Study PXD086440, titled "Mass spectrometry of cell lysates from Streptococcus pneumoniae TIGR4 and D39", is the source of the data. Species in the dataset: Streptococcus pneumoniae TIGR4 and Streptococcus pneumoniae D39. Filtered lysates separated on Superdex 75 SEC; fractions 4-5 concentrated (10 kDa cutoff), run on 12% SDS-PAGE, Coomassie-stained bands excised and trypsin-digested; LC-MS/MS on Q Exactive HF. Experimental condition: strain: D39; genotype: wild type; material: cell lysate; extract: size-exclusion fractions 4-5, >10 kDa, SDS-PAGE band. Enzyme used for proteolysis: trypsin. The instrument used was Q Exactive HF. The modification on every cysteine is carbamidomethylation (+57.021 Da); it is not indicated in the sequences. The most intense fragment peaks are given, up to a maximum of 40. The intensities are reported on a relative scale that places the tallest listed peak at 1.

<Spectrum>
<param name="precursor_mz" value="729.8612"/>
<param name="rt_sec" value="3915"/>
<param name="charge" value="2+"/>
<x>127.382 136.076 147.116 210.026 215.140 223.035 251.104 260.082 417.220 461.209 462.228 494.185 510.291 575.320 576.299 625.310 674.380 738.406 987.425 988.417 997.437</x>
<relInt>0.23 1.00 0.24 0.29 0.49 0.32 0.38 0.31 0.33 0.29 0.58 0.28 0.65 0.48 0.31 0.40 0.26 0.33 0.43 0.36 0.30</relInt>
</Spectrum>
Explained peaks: 510.291 -> y4; 625.310 -> y5; 738.406 -> y6; 494.185 -> b5; 136.076 -> imm. Y
Match: GSDYAQVIDYSIK
Certainty: 90%
Modified residues: none
Elemental formula: C65H99N15O23
Calculated mass: 1457.7038 Da
Mass error: +2.8 ppm
Share of listed intensity explained: 32%
Cleavages seen: 4 of 12
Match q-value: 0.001
From protein: Type I restriction-modification system, R subunit, putative (SPD_0784, A0A0H2ZP49)
Measured neutral mass: 1457.708 Da